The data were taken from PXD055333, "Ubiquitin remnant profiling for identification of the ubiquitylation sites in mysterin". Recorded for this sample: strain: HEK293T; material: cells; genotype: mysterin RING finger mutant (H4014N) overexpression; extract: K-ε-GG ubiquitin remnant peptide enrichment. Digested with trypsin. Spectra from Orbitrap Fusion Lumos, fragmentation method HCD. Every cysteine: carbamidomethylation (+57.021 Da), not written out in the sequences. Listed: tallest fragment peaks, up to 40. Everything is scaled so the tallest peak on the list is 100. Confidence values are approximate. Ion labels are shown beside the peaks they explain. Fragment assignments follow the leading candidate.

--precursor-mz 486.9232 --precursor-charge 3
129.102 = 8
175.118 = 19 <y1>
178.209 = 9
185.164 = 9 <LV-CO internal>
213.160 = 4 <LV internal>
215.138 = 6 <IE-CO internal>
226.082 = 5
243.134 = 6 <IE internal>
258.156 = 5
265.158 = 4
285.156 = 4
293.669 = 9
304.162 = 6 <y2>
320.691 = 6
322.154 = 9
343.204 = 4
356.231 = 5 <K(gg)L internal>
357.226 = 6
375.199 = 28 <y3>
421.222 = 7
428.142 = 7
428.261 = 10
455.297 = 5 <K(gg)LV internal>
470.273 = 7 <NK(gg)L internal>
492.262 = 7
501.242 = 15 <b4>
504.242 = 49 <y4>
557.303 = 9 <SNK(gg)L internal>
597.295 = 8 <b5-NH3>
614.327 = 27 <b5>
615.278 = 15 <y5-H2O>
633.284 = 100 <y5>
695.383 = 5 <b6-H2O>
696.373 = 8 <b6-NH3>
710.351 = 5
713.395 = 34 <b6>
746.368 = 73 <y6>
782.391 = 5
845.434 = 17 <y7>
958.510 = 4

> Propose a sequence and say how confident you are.
  GSNK(gg)LVIEEAER | 99%

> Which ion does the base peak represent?
It is y5 at m/z 633.284: the last 5 residues (EEAER), charge 1+.

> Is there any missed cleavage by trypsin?
It has none.

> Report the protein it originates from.
T-complex protein 1 subunit delta (CCT4, P50991), residues 392 to 403.

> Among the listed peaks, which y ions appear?
y1, y2, y3, y4, y5, y6 and y7.